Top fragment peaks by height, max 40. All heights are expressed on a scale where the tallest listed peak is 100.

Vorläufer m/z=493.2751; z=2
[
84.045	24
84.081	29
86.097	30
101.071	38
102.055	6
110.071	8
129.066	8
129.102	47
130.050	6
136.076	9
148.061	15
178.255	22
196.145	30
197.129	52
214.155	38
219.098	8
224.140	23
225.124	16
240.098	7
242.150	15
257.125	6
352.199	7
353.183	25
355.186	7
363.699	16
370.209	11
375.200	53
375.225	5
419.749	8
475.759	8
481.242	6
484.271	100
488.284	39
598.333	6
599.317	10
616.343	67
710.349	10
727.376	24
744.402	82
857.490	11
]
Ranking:
* QLQQIRAE | 0.99
Theoretical neutral mass: 984.5352 Da
Error: +0.4 ppm
Bonds covered: 7 of 7
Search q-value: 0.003
Residues the ladder does not order: none
Ions assigned: {"y1": 148.061, "y2": 219.098, "y3": 375.200, "y4": 488.284, "y5": 616.343, "y6": 744.402, "y7": 857.490, "b2": 242.150, "b3": 370.209, "b7++": 419.749, "y1-H2O": 130.050, "y5-H2O": 598.333, "y5-NH3": 599.317, "y6-NH3": 727.376, "y6-H2O++": 363.699, "b2-H2O": 224.140, "b2-NH3": 225.124, "b3-H2O": 352.199, "b3-NH3": 353.183, "b4-NH3": 481.242, "b6-H2O++": 375.225, "a1": 101.071, "a2": 214.155, "precursor-H2O++": 484.271, "int(QQ)": 257.125, "imm(E-H2O)": 84.045, "imm(L/I)": 86.097, "imm(E)": 102.055}

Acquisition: This sample is of Homo sapiens origin. Sample conditions: material: cell lysate affinity pull-down; extract: anti-HA pull-down. Proteolytic enzyme: Glu-C. The spectra come from Orbitrap Fusion Lumos, and fragmentation was by HCD.